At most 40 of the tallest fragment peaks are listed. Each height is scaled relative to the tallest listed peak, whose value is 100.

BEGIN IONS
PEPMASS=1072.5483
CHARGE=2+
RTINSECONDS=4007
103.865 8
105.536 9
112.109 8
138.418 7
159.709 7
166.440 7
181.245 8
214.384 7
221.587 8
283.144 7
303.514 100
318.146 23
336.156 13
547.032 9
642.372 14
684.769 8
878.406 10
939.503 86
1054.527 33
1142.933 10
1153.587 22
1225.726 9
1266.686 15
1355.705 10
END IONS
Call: ATYLQDWLVDPEAPLAWR
Confidence: fairly high
Mods: none; Calculated monoisotopic mass: 2143.0738 Da; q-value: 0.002; Neutral mass: 2143.082 Da; Order taken from the database: A1-Y3, L4-W7, P11-A13, P14-R18
Matched peaks: y8 (939.50), y9 (1054.53), b3-H2O (318.15), y10 (1153.59), y11 (1266.69), y5 (642.37), b3 (336.16), b7 (878.41)

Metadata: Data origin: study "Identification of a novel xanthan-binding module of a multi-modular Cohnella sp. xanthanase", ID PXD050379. Taxonomy: Cohnella sp. Experimental condition: strain: 56 VKM B-36720; genome: JAZDQE000000000; material: culture supernatant (secretome); extract: in-gel tryptic digest. Protease for the digest: trypsin. Instrument: Q Exactive HF, HCD.